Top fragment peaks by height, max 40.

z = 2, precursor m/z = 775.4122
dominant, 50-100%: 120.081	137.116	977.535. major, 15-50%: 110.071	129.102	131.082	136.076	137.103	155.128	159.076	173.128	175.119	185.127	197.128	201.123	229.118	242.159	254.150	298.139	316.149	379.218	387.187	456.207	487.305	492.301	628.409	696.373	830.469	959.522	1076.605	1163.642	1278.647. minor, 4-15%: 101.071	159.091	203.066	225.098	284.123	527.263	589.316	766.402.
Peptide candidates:
1. ASLDSVFSDK(+8.01)LHSK(+8.01) (confidence 99%)
Theoretical neutral mass: 1548.8119 Da
From protein: Lysine-specific demethylase RSBN1L (RSBN1L, Q6PCB5)
Precursor neutral mass: 1548.810 Da
Residues whose order the peaks leave open: A1-S2, L3-D4, S8-D9
Peaks accounted for:
155.128,y1
242.159,y2
379.218,y3
492.301,y4
628.409,y5
830.469,y7
977.535,y8
1076.605,y9
1163.642,y10
696.373,y12++
159.076,b2
387.187,b4
137.116,y1-H2O
959.522,y8-H2O
254.150,b3-H2O
456.207,b5-H2O
131.082,a2
766.402,p-H2O++
173.128,SL-CO internal
201.123,SL internal
203.066,DS internal
225.098,HS internal
229.118,LD internal
298.139,SLD-H2O internal
316.149,SLD internal
110.071,imm. H
120.081,imm. F

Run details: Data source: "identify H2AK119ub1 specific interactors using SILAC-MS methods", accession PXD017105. The sample was prepared from Homo sapiens. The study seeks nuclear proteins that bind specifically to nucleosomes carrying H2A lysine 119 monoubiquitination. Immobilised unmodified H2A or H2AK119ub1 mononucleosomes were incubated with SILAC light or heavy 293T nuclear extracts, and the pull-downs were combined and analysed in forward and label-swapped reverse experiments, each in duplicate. The sample: strain: HEK293T; material: nuclear extract pull-down; extract: mononucleosome pull-down, in-gel digest; bait: H2AK119ub1 mononucleosome and unmodified H2A mononucleosome mixed. Digestion was done with trypsin. The peptide ions were fragmented by HCD; the mass spectrometer was Q Exactive.